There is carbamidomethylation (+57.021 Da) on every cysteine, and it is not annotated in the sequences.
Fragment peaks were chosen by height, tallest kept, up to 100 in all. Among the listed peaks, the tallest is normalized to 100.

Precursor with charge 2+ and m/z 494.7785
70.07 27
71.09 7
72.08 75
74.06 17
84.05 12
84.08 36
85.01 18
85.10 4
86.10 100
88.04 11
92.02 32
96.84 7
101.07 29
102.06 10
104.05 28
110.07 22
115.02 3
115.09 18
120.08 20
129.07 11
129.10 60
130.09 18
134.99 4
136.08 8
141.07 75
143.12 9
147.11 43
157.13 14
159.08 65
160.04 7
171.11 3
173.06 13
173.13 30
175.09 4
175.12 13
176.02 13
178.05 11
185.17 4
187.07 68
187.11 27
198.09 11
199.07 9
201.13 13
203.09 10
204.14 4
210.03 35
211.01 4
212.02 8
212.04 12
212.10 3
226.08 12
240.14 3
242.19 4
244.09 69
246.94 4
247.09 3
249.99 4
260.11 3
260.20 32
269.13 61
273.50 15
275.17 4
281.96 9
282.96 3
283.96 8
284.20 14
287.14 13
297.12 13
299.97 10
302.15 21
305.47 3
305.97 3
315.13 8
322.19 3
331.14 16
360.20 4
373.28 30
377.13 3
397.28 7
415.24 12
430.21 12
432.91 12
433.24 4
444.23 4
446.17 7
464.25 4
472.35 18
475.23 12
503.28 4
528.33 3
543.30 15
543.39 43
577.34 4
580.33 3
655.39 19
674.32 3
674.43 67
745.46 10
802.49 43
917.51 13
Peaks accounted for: 147.11 [y1], 260.20 [y2], 373.28 [y3], 472.35 [y4], 543.39 [y5], 674.43 [y6], 745.46 [y7], 802.49 [y8], 917.51 [y9], 187.07 [b2], 244.09 [b3], 315.13 [b4], 446.17 [b5], 129.10 [y1-H2O], 130.09 [y1-NH3], 242.19 [y2-H2O], 226.08 [b3-H2O], 297.12 [b4-H2O], 159.08 [a2], 287.14 [a4], 101.07 [int(GA-CO)], 129.07 [int(GA)], 143.12 [int(AV-CO)], 171.11 [int(AV)], 173.06 [int(DG)], 175.09 [int(AM-CO)], 203.09 [int(AM)], 260.11 [int(GAM)], 284.20 [int(AVL)], 302.15 [int(MAV)], 331.14 [int(GAMA)], 397.28 [int(AVLL)], 415.24 [int(MAVL)], 72.08 [Imm-V], 84.08 [Imm-K-NH3], 86.10 [Imm-L/I], 88.04 [Imm-D], 104.05 [Imm-M]
Possible sequences:
1. ADGAMAVLLK: very strong, 99%
Calculated monoisotopic mass: 987.5423 Da | Error: +0.1 ppm | Matched intensity: 58% | Bonds covered: 9 of 9 | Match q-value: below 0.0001 | Neutral mass: 987.542 Da

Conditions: Digest: trypsin. Instrument for these spectra: Q Exactive.